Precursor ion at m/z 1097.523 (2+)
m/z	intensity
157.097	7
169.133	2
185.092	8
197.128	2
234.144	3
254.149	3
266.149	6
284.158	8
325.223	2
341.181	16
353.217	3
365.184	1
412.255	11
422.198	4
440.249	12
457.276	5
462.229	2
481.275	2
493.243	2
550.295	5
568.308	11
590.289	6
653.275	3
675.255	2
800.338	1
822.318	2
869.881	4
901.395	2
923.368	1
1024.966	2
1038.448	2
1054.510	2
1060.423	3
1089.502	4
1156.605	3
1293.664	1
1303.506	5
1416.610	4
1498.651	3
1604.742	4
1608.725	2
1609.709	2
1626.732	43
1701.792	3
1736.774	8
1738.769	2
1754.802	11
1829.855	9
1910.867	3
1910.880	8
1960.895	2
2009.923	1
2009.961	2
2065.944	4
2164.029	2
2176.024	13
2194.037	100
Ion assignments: 234.144 y2 +SK; 365.184 y3 +M; 493.243 y5 +AG; 653.275 y6 +C[Carbamidomethyl]; 800.338 y7 +F; 901.395 y8 +T; 1038.448 y9 +H; 1303.506 y11 +NE[Cation:Na]; 1416.610 y12 +L; 1626.732 y14 +PI; 1754.802 y15 +Q; 1910.880 y17 +GV; 2009.961 y18 +V; 185.092 b2 +SP; 284.158 b3 +V; 341.181 b4 +G; 440.249 b5 +V; 568.308 b6 +Q; 1156.605 b11; 1293.664 b12 +H; 1701.792 b15 +TFC[Carbamidomethyl]; 1829.855 b17 +AG; 1960.895 b18 +M; 1608.725 y14-H2O; 1609.709 y14-NH3; 1736.774 y15-H2O; 266.149 b3-H2O; 550.295 b6-H2O; 157.097 a2; 412.255 a5; 2194.037 precursor; 169.133 int(PV-CO); 197.128 int(PV); 254.149 int(PVG); 353.217 int(PVGV); 481.275 int(PVGVQ)
Potential peptides:
- SPVGVQPILNEHTFC[Carbamidomethyl]AGMSK + a sodium ion in place of a proton (+21.982 Da) (site open) - probable
Source protein: Haptoglobin (HP, P00738)
Location: 326-345

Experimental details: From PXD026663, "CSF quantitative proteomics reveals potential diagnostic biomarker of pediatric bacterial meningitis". The biological material was derived from Homo sapiens. The sample: material: cerebrospinal fluid. Digestion was done with trypsin. Acquired on Q Exactive. Note that fragments of known charge are reported as if singly charged.